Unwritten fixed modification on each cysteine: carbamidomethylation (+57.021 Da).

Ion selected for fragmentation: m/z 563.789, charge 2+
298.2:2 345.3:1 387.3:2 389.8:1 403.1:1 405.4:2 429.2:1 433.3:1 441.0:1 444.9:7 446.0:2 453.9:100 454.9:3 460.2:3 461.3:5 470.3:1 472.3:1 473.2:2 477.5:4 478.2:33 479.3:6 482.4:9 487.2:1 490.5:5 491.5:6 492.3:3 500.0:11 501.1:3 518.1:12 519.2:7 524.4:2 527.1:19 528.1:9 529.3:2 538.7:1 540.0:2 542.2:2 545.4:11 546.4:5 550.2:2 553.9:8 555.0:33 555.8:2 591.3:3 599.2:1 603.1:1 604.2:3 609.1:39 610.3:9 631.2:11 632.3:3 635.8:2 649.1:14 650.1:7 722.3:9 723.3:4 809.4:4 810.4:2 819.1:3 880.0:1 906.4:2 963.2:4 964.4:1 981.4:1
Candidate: YGPSLMPGGNK[+6.0201]
Match confidence: 99%
Competing matches: none found
PTMs: a heavy SILAC label on K11
Molecular formula: C43[13C]6H77N13O15S
Calculated monoisotopic mass: 1125.5584 Da
Share of listed intensity explained: 67%
Cleavages seen: 6 of 10
Taxon: Mus musculus
Order not fixed by the main ion series: P7-K11
Annotated peaks: [(478.2, "y5"), (609.1, "y6"), (722.3, "y7"), (809.4, "y8"), (453.9, "y9++"), (482.4, "y10++"), (518.1, "b5"), (649.1, "b6"), (500.0, "b5-H2O"), (631.2, "b6-H2O"), (555.0, "precursor-H2O++"), (479.3, "y5 M+1"), (501.1, "b5-H2O M+1"), (610.3, "y6 M+1"), (632.3, "b6-H2O M+1"), (650.1, "b6 M+1"), (723.3, "y7 M+1"), (810.4, "y8 M+1")]

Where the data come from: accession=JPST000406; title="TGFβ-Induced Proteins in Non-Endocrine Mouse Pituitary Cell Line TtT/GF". Species: Mus musculus. Recorded for this sample: strain: TtT/GF; material: cultured cells; silac mix: vehicle (light) and SB431542 TGFβ receptor I inhibitor (heavy); fraction: fraction 22. Protease used: trypsin. Data were collected on LTQ Orbitrap. Fragment masses are of low resolution, good to about 0.5 m/z.